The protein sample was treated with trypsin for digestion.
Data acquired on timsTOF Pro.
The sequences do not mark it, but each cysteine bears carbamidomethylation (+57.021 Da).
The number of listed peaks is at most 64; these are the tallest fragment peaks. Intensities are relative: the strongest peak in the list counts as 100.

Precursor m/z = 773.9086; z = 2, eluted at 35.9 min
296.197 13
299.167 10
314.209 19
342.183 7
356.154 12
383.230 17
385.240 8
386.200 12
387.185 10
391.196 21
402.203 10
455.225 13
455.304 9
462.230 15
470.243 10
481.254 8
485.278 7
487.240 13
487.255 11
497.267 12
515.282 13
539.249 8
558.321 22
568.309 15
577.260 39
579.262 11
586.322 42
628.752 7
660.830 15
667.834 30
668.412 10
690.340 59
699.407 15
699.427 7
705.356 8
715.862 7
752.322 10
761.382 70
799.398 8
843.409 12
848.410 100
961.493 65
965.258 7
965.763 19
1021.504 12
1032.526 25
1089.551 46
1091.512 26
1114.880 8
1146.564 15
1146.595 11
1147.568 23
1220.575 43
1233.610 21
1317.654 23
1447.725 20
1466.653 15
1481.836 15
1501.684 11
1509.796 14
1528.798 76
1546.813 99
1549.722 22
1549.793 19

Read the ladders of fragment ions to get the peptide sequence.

The precursor m/z of 773.9086 at charge 2+ translates to a neutral mass of 1545.803 Da.

Series: y; read from: C-terminus; start: water plus a proton (19.018):
y ion 391.196: +372.178 = a mass that would fit W + W
y ion 462.230: +71.034 = A
y ion 577.260: +115.030 = D
y ion 690.340: +113.080 = L/I
y ion 761.382: +71.042 = A
y ion 848.410: +87.028 = S
y ion 961.493: +113.083 = L/I
y ion 1032.526: +71.033 = A
y ion 1089.551: +57.025 = G
y ion 1146.564: +57.013 = G
y ion 1233.610: +87.046 = S
y ion 1447.725: +214.115 = perhaps D + V, or L/I + T (order unknown)
The last y ion falls 99.08 short of MH+, which corresponds to V

b series from the N-terminal end, starting value H+ (1.007):
b ion 314.209: +313.202 = an open gap
b ion 515.282: +201.073 = perhaps N + S (order unknown)
b ion 586.322: +71.040 = A
b ion 699.407: +113.085 = L/I

These steps get as far as V[214.115 Da]SGGALSALDA[372.178 Da], leaving the gaps open. L = Leu or Ile.

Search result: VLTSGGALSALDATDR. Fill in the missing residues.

The gap of 214.115 is LT, calculated 214.132.
The gap of 372.178 is TDR, calculated 372.176.
Peptide mass: 1545.800 Da (calculated).

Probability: 0.99
Peak identities: 296.197: b3-H2O+ | 314.209: b3+ | 383.230: b4-H2O+ | 387.185: internal-SALD | 391.196: y3+ | 462.230: y4+ | 481.254: y9++ | 497.267: b6-H2O+ | 515.282: b6+ | 558.321: a7+ | 568.309: b7-H2O+ | 577.260: y5+ | 586.322: b7+ | 667.834: y14++ | 690.340: y6+ | 699.407: b8+ | 715.862: y15-NH3++ | 761.382: y7+ | 848.410: y8+ | 961.493: y9+ | 1032.526: y10+ | 1089.551: y11+ | 1146.564: y12+ | 1233.610: y13+ | 1317.654: y14-NH3+ | 1447.725: y15+ | 1546.813: precursor+